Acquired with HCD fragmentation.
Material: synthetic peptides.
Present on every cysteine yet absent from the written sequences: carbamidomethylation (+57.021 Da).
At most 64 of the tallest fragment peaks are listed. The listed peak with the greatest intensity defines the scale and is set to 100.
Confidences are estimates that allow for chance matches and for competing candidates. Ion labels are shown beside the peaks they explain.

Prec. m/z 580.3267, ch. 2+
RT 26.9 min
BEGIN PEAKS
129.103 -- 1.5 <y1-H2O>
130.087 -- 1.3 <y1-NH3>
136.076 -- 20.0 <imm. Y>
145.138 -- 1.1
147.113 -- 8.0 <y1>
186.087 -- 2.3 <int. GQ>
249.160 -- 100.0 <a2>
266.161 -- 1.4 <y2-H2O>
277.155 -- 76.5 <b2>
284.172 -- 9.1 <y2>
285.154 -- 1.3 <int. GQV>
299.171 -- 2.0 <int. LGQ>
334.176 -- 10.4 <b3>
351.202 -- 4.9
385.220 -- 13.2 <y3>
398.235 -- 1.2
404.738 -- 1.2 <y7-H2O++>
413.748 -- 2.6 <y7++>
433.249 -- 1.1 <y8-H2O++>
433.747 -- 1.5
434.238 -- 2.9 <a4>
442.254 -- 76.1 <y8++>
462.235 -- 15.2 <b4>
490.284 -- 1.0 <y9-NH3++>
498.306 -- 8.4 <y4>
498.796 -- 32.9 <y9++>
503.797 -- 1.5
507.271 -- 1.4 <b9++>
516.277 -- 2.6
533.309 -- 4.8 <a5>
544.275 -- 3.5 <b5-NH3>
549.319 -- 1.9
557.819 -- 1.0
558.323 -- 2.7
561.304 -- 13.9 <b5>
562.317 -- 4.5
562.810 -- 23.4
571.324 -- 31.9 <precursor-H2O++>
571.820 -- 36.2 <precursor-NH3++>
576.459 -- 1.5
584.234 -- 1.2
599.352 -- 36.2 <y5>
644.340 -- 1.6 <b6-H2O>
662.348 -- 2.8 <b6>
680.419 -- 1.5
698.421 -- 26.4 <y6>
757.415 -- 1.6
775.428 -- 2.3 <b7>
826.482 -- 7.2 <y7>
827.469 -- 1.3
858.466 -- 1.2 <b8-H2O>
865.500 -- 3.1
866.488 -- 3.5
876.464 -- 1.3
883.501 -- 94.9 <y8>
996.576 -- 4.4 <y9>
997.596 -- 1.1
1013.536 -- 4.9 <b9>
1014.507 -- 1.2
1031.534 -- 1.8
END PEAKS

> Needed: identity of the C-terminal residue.
Lysine (K)

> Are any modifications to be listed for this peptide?
The answer is no.

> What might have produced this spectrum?
YLGQVTLTHK
Reliability: 99%

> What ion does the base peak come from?
m/z: 249.160 | Ion: a2 | Description: the first 2 residues (YL), charge 1+, minus CO